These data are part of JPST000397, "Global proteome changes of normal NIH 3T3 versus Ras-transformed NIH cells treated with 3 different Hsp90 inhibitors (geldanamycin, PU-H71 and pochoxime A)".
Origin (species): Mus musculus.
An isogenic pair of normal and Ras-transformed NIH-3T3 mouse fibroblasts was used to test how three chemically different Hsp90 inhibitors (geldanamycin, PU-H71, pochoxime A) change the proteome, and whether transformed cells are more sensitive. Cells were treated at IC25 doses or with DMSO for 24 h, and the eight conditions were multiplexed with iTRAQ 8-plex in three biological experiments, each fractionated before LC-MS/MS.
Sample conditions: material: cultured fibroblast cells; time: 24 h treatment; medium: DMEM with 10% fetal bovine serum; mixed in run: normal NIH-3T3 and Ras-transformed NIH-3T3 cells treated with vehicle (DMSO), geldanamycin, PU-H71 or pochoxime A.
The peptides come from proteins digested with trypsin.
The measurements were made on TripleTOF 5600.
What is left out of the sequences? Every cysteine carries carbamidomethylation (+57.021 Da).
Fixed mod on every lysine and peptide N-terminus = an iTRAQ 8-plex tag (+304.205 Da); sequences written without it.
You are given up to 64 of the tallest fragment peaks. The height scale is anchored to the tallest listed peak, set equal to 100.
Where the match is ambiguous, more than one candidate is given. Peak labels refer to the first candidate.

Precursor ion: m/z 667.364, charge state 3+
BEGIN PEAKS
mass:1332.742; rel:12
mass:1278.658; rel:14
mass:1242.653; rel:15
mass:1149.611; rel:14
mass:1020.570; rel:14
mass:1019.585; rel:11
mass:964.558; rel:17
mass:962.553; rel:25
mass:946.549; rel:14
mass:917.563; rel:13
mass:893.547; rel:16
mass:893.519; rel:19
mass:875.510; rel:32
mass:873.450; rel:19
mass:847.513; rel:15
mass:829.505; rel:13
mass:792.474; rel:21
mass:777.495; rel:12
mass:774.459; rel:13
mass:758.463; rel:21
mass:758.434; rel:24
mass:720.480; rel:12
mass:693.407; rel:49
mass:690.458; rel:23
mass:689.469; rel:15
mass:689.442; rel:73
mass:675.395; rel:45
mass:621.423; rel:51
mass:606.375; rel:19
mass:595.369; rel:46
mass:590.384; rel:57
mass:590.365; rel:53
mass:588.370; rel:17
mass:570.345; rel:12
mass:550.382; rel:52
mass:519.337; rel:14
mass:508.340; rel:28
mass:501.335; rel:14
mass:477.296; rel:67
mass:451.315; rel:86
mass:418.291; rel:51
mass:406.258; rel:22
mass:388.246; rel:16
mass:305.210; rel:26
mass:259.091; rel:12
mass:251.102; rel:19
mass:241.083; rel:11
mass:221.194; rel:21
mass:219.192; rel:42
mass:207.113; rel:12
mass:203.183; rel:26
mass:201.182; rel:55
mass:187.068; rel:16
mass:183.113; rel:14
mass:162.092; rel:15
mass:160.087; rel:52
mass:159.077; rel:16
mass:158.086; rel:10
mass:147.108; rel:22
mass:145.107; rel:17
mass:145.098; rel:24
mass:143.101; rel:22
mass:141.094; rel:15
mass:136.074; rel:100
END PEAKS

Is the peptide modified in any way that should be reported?
No, none to report.

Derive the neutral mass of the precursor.
The expression (m/z − 1.00728) × 3 evaluates to 1999.070 Da.

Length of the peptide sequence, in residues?
The peptide has 13 residues.

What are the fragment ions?
451.32 -> y1 +K, 508.34 -> y2 +G, 595.37 -> y3 +S, 758.43 -> y4 +Y, 873.45 -> y5 +D, 418.29 -> b1 +L, 519.34 -> b2 +T, 606.38 -> b3 +S, 693.41 -> b4 +S, 792.47 -> b5 +V, 893.52 -> b6 +T, 964.56 -> b7 +A, 1242.65 -> b9 +YD, 501.34 -> b2-H2O, 588.37 -> b3-H2O, 675.40 -> b4-H2O, 774.46 -> b5-H2O, 875.51 -> b6-H2O, 946.55 -> b7-H2O, 136.07 -> Imm-Y, 305.21 -> tag ion

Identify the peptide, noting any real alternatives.
LTSSVTAYDYSGK - 99%

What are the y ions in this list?
y1, y2, y3, y4 and y5.

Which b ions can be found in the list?
b1, b2, b3, b4, b5, b6, b7 and b9.

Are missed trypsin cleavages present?
No missed cleavages.

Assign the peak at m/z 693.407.
m/z 693.407 represents b4, namely the first 4 residues (LTSS), charge 1+.